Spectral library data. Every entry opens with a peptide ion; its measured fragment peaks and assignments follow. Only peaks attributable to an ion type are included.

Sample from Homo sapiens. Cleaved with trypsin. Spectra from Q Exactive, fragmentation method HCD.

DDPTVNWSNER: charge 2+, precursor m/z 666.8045
- 175.1211		43 "y1"
- 203.0673		9 "a2"
- 231.0639		9 "b2"
- 304.1661		12 "y2"
- 411.1540		27 "b4-H2O"
- 429.1629		9 "b4"
- 510.2302		12 "b5-H2O"
- 543.2632		12 "y9-NH3^2+"
- 551.7739		49 "y9^2+"
- 691.3256		38 "y5"
- 805.3696		100 "y6"
- 904.4400		44 "y7"
- 1005.4866		29 "y8"
Conf.: almost certain, 99%

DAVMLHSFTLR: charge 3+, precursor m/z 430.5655
- 104.0537		20 "immonium M"
- 110.0724		73 "immonium H"
- 120.0820		49 "immonium F"
- 159.0767		100 "a2"
- 175.1219		27 "y1"
- 187.0721		42 "b2"
- 371.7082		19 "y6-H2O^2+"
- 380.7125		75 "y6^2+"
- 437.2566		28 "y7^2+"
- 502.7801		23 "y8^2+"
- 536.3186		19 "y4"
- 552.3044		16 "y9^2+"
- 623.3600		72 "y5"
- 760.4194		41 "y6"
- 873.4985		22 "y7"
Conf.: almost certain, 99%

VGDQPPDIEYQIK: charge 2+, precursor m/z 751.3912
- 129.1038		51 "a2"
- 130.0877		10 "y1-NH3"
- 136.0775		21 "immonium Y"
- 147.1145		24 "y1"
- 157.0995		11 "b2"
- 260.2003		10 "y2"
- 272.1251		20 "b3"
- 301.1171		16 "internal GDQ"
- 310.1436		7 "internal PPD"
- 400.1895		19 "b4"
- 503.2816		9 "y8^2+"
- 551.3353		10 "y4"
- 551.7993		61 "y9^2+"
- 606.8268		6 "y10-H2O^2+"
- 680.3625		10 "y5"
- 793.4503		9 "y6"
- 908.4668		8 "y7"
- 1005.5414		42 "y8"
- 1102.5918		100 "y9"
- 1213.6255		6 "y10-NH3"
Conf.: almost certain, 99%